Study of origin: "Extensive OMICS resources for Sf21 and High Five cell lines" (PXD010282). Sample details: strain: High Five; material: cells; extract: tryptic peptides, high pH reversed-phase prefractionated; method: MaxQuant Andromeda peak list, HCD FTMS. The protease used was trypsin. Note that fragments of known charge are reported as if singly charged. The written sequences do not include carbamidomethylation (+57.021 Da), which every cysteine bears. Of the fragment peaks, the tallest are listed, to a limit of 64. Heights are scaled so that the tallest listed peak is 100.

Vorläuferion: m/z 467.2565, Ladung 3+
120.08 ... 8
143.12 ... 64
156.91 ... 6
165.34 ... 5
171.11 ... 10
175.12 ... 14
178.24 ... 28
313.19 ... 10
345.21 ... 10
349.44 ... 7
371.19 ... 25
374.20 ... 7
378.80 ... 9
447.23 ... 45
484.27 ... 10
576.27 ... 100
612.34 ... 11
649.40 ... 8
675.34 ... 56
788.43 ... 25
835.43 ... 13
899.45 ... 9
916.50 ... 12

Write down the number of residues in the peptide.
Number of residues: 13.

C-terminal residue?
It is arginine (R).

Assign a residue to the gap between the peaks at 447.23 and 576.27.
Delta = 129.04; match: glutamate (E) (residue mass 129.04).

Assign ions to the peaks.
175.12 = y1 +R | 447.23 = y4 +SGQ | 576.27 = y5 +E | 675.34 = y6 +V | 788.43 = y7 +I | 171.11 = b2 +GI | 371.19 = b4 +EA | 612.34 = b6 +IQ | 899.45 = y8-NH3 | 143.12 = a2 | 313.19 = int AIQ

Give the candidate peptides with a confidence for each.
GIEAIQIVESGQR [confident, 99%]

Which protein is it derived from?
Tyrosine-protein kinase (LOC113501693, A0A7E5WE13, Trichoplusia ni), residues 748 to 760.